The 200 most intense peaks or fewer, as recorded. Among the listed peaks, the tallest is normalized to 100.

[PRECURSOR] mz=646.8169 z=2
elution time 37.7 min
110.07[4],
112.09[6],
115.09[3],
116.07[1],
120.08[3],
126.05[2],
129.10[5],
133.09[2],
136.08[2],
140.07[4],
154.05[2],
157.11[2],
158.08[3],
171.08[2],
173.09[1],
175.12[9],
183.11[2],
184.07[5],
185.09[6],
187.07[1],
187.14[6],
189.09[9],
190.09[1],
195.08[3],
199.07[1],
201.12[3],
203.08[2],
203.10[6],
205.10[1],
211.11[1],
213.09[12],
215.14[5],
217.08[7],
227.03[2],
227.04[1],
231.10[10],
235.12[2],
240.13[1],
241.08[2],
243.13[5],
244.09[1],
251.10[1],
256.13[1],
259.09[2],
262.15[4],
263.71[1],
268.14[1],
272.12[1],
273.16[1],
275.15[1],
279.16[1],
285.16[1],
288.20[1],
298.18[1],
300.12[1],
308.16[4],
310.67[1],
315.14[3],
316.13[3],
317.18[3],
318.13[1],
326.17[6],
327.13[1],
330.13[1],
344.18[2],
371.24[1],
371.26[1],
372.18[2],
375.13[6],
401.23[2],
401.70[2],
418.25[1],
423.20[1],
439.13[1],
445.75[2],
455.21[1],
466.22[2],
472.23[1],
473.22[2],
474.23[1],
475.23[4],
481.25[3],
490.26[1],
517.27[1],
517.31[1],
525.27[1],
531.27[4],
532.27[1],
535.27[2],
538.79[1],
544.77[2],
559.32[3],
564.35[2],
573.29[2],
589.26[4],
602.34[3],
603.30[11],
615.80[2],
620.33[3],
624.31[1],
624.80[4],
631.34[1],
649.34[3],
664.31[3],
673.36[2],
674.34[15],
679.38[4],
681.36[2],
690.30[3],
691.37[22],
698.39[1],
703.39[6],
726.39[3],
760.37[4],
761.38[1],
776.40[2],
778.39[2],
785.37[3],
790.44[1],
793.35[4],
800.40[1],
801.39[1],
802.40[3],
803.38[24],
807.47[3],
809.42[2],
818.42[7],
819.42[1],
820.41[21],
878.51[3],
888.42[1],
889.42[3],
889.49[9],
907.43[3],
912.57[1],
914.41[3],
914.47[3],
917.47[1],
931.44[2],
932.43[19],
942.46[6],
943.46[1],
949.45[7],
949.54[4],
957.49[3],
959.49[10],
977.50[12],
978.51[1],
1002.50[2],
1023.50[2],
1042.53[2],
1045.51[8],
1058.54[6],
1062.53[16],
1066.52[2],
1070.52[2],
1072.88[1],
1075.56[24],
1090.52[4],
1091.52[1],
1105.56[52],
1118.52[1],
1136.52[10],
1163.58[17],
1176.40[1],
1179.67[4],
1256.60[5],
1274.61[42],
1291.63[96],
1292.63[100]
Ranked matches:
1) ETLEEAAMRSR [99%]
Formula: C51H89N17O20S | Monoisotopic mass: 1291.6190 Da | Protein match: Kinesin light chain 1 (KLC1, Q07866) | Species: Homo sapiens | Order taken from the database: A7-M8
Annotation:
| m/z | ion |
|---|---|
| 175.12 | y1+ |
| 262.15 | y2+ |
| 418.25 | y3+ |
| 620.33 | y5+ |
| 310.67 | y5++ |
| 691.37 | y6+ |
| 820.41 | y7+ |
| 949.45 | y8+ |
| 475.23 | y8++ |
| 1062.53 | y9+ |
| 1163.58 | y10+ |
| 231.10 | b2+ |
| 344.18 | b3+ |
| 473.22 | b4+ |
| 1118.52 | b10+ |
| 157.11 | y1-H2O+ |
| 401.23 | y3-NH3+ |
| 603.30 | y5-NH3+ |
| 673.36 | y6-H2O+ |
| 674.34 | y6-NH3+ |
| 802.40 | y7-H2O+ |
| 803.38 | y7-NH3+ |
| 401.70 | y7-H2O++ |
| 931.44 | y8-H2O+ |
| 932.43 | y8-NH3+ |
| 466.22 | y8-H2O++ |
| 1045.51 | y9-NH3+ |
| 573.29 | y10-H2O++ |
| 213.09 | b2-H2O+ |
| 326.17 | b3-H2O+ |
| 203.10 | a2+ |
| 1090.52 | a10+ |
| 1292.63 | p+ |
| 272.12 | internal-EAA |
| 330.13 | internal-EEA |
| 372.18 | internal-LEE |
| 112.09 | imm(R-NH3) |
| 1091.52 | a10+ iso1 |
Likely also present: SETRDTLRQW, 2+, precursor 646.32. Ions: y1+ 205.10, b2+ 217.08, b3+ 318.13, b4+ 474.23, b5+ 589.26, y4+ 602.34, b6+ 690.30, y5+ 703.39, y6+ 818.42, b8+ 959.49, y8+ 1075.56

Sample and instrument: The specimen is from Homo sapiens. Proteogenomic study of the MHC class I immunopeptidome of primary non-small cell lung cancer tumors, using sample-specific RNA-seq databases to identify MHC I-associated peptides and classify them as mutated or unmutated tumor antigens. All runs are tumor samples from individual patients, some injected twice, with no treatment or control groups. No protease was added before measurement. The experiment used orbitrap as its mass spectrometer.